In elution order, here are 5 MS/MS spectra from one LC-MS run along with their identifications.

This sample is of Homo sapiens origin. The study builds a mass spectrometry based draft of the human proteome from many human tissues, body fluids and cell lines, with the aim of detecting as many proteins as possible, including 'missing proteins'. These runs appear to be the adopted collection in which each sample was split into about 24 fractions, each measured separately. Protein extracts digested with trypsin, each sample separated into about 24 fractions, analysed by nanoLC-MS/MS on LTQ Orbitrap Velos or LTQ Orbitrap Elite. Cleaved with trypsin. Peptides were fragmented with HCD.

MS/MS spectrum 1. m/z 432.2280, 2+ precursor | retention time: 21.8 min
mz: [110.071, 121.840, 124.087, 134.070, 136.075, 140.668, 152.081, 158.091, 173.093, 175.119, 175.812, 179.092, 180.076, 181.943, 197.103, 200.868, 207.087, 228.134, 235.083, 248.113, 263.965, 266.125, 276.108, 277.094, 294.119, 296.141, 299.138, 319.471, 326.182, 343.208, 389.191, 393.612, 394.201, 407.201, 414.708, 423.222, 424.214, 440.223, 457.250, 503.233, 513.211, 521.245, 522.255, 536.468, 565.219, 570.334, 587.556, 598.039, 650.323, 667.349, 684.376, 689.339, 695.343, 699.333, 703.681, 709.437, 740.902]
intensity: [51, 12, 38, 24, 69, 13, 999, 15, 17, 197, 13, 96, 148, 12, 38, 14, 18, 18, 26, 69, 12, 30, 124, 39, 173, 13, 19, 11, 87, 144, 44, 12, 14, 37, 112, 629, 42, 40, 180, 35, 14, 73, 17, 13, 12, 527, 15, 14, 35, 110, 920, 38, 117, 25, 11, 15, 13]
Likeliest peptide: (ac)-HNLNPAR
Confidence in the match: high
Alternatives: none
Mods: acetylation on the N-terminus
Peak annotations:
  175.119 y1
  343.208 y3
  457.250 y4
  570.334 y5
  684.376 y6
  180.076 b1
  294.119 b2
  407.201 b3
  521.245 b4
  689.339 b6
  158.091 y1-NH3
  326.182 y3-NH3
  440.223 y4-NH3
  667.349 y6-NH3
  276.108 b2-H2O
  277.094 b2-NH3
  389.191 b3-H2O
  503.233 b4-H2O
  152.081 a1
  266.125 a2
  423.222 p-H2O²⁺
  228.134 internal NL
  110.071 immonium H

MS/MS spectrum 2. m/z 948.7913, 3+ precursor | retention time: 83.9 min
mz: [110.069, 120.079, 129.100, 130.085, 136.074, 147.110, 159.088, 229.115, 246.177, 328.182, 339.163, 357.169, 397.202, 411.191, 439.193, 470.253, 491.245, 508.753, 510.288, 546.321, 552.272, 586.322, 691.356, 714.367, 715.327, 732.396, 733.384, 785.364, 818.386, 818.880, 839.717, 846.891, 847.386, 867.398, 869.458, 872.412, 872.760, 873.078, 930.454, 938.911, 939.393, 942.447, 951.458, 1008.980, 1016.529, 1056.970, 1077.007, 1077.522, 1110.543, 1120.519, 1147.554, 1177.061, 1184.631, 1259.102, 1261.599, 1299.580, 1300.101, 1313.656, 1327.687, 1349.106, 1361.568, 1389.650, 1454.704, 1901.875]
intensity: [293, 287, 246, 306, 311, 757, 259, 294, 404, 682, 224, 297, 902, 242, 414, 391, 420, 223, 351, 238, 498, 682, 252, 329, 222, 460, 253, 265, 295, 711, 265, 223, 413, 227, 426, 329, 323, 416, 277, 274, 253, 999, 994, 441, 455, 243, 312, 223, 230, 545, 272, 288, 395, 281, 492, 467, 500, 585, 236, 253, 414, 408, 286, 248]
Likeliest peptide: LDVYLSHNPAGTSVQNMFHWTQAVK isolated at M+1
Confidence in the match: fairly high
Alternatives: none
Mods: none
Peak annotations:
  147.110 y1
  246.177 y2
  546.321 y5
  732.396 y6
  869.458 y7
  1016.529 y8
  1147.554 y9
  1261.599 y10
  1389.650 y11
  951.458 y17²⁺
  1077.007 y19²⁺
  1120.519 y20²⁺
  1177.061 y21²⁺
  229.115 b2
  328.182 b3
  491.245 b4
  691.356 b6
  1110.543 b10
  1454.704 b14
  1299.580 b23²⁺
  129.100 y1-H2O
  130.085 y1-NH3
  942.447 y17-H2O²⁺
  586.322 b5-H2O
  110.069 immonium H
  120.079 immonium F
  136.074 immonium Y
  159.088 immonium W

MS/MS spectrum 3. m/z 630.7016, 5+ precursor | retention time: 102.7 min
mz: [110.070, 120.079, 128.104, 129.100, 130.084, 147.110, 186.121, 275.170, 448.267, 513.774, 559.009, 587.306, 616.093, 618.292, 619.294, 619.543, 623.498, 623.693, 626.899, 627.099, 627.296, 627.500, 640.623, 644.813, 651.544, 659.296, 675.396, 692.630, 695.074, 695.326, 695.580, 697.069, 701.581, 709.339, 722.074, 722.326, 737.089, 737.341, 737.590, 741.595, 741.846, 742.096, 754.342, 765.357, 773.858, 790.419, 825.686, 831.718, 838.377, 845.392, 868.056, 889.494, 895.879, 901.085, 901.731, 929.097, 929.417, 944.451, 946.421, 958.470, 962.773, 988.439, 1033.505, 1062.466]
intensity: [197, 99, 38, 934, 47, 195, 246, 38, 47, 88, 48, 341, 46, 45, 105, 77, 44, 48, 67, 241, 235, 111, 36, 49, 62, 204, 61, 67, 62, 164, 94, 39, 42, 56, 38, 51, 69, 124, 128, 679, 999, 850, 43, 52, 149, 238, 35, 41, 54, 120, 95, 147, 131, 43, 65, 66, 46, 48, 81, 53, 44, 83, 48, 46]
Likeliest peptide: GKWERPFEVKDTEEEDFHVDQVTTVK isolated at M+1
Confidence in the match: fairly high
Alternatives: none
Mods: none
Peak annotations:
  147.110 y1
  448.267 y4
  675.396 y6
  790.419 y7
  889.494 y8
  513.774 y9²⁺
  587.306 y10²⁺
  644.813 y11²⁺
  709.339 y12²⁺
  773.858 y13²⁺
  838.377 y14²⁺
  946.421 y16²⁺
  186.121 b2
  988.439 b16²⁺
  659.296 b16³⁺
  868.056 b21³⁺
  901.085 b22³⁺
  129.100 y1-H2O
  130.084 y1-NH3
  765.357 y13-NH3²⁺
  626.899 p-H2O⁵⁺
  627.099 p-NH3⁵⁺
  110.070 immonium H
  120.079 immonium F
  627.296 p-NH3⁵⁺+i
  627.500 p-NH3⁵⁺+2i

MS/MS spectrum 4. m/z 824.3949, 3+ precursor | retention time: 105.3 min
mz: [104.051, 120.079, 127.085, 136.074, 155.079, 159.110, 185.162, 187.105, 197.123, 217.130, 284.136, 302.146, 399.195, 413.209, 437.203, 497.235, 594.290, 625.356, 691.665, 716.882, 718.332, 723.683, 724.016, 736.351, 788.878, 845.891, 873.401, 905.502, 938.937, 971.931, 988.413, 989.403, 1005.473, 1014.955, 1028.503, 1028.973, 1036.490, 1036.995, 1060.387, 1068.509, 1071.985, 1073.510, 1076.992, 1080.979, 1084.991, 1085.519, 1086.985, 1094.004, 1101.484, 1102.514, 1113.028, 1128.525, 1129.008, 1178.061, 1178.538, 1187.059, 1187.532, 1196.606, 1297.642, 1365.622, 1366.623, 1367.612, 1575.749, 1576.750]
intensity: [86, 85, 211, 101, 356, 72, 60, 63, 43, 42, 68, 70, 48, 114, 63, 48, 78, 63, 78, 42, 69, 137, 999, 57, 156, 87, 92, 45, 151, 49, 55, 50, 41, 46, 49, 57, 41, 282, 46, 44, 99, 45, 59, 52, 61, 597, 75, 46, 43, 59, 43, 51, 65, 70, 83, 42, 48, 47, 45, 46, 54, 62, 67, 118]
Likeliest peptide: GPFPPVWN(deam)PITYLDHNNFWR
Confidence in the match: fairly high
Alternatives: none
Mods: deamidation on N8
Peak annotations:
  736.351 y5
  873.401 y6
  437.203 y6²⁺
  988.413 y7
  1365.622 y10
  1575.749 y12
  845.891 y13²⁺
  938.937 y14²⁺
  1036.995 y16²⁺
  1085.519 y17²⁺
  724.016 y17³⁺
  155.079 b2
  302.146 b3
  399.195 b4
  1076.992 y17-NH3²⁺
  284.136 b3-H2O
  127.085 a2
  120.079 immonium F
  136.074 immonium Y
  1366.623 y10+i
  1576.750 y12+i

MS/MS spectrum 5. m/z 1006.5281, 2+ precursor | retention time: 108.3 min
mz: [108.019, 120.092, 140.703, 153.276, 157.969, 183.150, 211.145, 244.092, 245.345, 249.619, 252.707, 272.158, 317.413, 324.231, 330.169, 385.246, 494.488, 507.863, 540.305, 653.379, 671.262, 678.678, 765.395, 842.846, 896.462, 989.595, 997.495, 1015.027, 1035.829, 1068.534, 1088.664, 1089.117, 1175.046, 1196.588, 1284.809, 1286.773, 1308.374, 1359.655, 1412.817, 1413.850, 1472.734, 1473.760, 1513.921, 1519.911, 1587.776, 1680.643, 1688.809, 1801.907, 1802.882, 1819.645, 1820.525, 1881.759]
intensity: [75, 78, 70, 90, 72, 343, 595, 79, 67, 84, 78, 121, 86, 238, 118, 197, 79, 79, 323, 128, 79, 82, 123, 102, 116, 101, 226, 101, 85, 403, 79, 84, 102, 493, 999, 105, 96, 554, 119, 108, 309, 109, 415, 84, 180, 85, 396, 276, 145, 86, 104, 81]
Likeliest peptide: PLLTDLYQATMALGYWR
Confidence in the match: high
Alternatives: none
Mods: none
Peak annotations:
  765.395 y6
  896.462 y7
  997.495 y8
  1068.534 y9
  1196.588 y10
  1359.655 y11
  1472.734 y12
  1587.776 y13
  1688.809 y14
  1801.907 y15
  211.145 b2
  324.231 b3
  540.305 b5
  653.379 b6
  183.150 a2
  330.169 internal LTD